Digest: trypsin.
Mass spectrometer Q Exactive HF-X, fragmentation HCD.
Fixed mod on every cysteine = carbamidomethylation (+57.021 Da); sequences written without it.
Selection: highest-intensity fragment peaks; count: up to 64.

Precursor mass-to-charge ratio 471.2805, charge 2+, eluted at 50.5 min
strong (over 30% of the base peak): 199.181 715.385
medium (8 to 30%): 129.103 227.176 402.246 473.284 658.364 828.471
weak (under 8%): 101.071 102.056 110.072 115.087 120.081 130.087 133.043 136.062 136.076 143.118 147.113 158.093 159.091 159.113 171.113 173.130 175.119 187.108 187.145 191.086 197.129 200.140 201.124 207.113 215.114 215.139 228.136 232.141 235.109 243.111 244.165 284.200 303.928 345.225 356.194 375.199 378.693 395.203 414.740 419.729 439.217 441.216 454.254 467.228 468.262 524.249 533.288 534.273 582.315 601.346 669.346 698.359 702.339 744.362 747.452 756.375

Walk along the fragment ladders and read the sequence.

For the precursor at m/z 471.2805 in charge state 2+, the neutral mass is 940.546 Da.

y series, C-terminal end first, starting from the mass of water plus a proton (19.018):
y1 175.119: +156.101 = R
y2 232.141: +57.022 = G
y3 345.225: +113.084 = L/I
y4 402.246: +57.021 = G
y5 473.284: +71.038 = A
y6 601.346: +128.062 = Q
y7 658.364: +57.018 = G
y8 715.385: +57.021 = G
y9 828.471: +113.086 = L/I
MH+ minus the last y ion: 113.08 = L/I

Stepping through the b ions from the N-terminus, beginning from a proton (1.007):
b2 227.176: +226.169 = a gap consistent with L/I + L/I
b3 284.200: +57.024 = G

For the matched peptide, LLGGQAGLGR, the calculated mass is 940.545 Da. The masses do not tell L from I, so that choice is not read from the ladders.

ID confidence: firm
Fragment ions: 101.071 -> imm Q, 143.118 -> int. LG-CO, 158.093 -> y1-NH3, 171.113 -> int. LG, 175.119 -> y1, 199.181 -> a2, 215.114 -> y2-NH3, 227.176 -> b2, 228.136 -> int. LGG, 232.141 -> y2, 243.111 -> int. GGQ, 284.200 -> b3, 345.225 -> y3, 356.194 -> int. LGGQ, 402.246 -> y4, 414.740 -> y9++, 473.284 -> y5, 601.346 -> y6, 658.364 -> y7, 698.359 -> y8-NH3, 715.385 -> y8, 828.471 -> y9